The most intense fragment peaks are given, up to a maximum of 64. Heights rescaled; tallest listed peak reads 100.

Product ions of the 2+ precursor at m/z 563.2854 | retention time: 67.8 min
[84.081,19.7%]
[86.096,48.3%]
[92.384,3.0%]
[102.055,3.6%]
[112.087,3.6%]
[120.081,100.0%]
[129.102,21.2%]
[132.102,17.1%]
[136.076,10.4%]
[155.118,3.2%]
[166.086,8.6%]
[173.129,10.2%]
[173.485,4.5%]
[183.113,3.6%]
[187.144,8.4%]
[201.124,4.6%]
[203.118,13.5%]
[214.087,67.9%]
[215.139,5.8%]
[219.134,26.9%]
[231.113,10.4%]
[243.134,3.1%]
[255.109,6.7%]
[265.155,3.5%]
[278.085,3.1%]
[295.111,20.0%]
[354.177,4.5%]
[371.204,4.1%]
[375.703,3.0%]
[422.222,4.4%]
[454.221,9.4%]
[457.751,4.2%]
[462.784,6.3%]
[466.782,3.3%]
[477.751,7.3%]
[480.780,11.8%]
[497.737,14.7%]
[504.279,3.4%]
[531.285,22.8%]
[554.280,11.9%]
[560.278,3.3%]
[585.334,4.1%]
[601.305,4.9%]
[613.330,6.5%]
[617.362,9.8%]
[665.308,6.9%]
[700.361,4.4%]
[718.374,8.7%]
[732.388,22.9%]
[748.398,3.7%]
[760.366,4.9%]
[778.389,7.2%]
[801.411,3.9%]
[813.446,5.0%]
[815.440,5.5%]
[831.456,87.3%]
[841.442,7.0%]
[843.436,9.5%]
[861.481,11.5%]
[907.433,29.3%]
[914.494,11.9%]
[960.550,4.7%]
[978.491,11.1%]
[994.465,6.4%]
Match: FM[Oxidation]VDRLESL
Assignment confidence: 0.99
Other candidates: -
Mods: oxidation on M2; Elemental formula: C49H80N12O16S; Share of listed intensity explained: 63%; Bond coverage: 8 of 8; From protein: Maspardin (SPG21, Q9NZD8); Protein positions: 183-191; Protein's organism: Homo sapiens; Measured neutral mass: 1124.556 Da; Residues whose order the peaks leave open: none
Labelled peaks:
imm. L/I	86.096
imm. E	102.055
imm. R-NH3	112.087
imm. F	120.081
y1	132.102
y2-H2O	201.124
internal LE-CO	215.139
y2	219.134
b2-CH4SO	231.113
internal LE	243.134
b2	295.111
internal VDR	371.204
b7^2	454.221
b8^2	497.737
prec-CH4SO^2	531.285
prec-H2O^2	554.280
b5-CH4SO	601.305
y5	617.362
b5	665.308
y6	732.388
b6	778.389
y7-H2O	813.446
y7	831.456
b7-CH4SO	843.436
b7	907.433
y8-CH4SO	914.494
y8	978.491
b8	994.465

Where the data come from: organism=Homo sapiens. Conditions of this sample: run type: fraction series; strain: SK-N-MC expressing HLA-A*02:01; material: cells; health: Ewing sarcoma; treatment: interferon gamma; dose: 100 IU/mL; time: 24 h; extract: HLA class I peptides (bb7.2 immunoprecipitation); fraction: 5. Sample preparation did not include digestion with a protease. How were the spectra acquired? On Orbitrap Fusion, using HCD.